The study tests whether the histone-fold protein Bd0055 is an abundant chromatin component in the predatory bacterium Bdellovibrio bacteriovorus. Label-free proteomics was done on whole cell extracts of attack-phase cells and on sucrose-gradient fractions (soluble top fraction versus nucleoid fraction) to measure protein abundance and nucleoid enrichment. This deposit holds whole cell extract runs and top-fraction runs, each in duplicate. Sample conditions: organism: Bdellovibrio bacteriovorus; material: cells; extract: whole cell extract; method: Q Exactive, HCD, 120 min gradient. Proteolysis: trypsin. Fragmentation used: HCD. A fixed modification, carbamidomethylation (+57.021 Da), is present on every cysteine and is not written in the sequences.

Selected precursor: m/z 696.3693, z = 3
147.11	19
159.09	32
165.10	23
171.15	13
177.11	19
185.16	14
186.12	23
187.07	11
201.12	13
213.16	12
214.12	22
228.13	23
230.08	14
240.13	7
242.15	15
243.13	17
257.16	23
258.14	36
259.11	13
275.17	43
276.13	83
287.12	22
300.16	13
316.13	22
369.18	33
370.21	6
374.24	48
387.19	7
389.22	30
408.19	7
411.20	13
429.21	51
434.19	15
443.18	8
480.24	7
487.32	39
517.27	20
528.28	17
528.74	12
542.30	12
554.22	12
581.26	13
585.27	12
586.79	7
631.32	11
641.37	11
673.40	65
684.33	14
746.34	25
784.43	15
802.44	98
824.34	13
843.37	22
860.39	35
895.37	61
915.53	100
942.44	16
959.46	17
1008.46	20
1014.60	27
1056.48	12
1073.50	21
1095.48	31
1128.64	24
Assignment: FQLQNDNVNVIEWLVQK [very high]
Theoretical neutral mass: 2086.0847 Da; Precursor mass error: +0.6 ppm; Share of listed intensity explained: 73%; Backbone bonds with an ion: 15 of 16; Organism: Bdellovibrio bacteriovorus; Order not shown by the fragments: F1-Q2
Peak annotations: y1 147.11, Imm-W 159.09, internal VI-28 185.16, internal NV-28 186.12, internal VI 213.16, internal NV 214.12, internal VQ 228.13, internal ND 230.08, internal QL 242.15, internal IE 243.13, y2-18 257.16, y2-17 258.14, b2-17 259.11, y2 275.17, b2 276.13, internal EW 316.13, internal QLQ 370.21, y3 374.24, b3 389.22, internal IEW-18 411.20, internal IEW 429.21, y4 487.32, b4 517.27, internal VIEW 528.28, internal IEWL 542.30, b5 631.32, y5 673.40, b6 746.34, y6-18 784.43, y6 802.44, b7-17 843.37, b7 860.39, y7 915.53, b8 959.46, y8 1014.60, b9-17 1056.48, b9 1073.50, y9 1128.64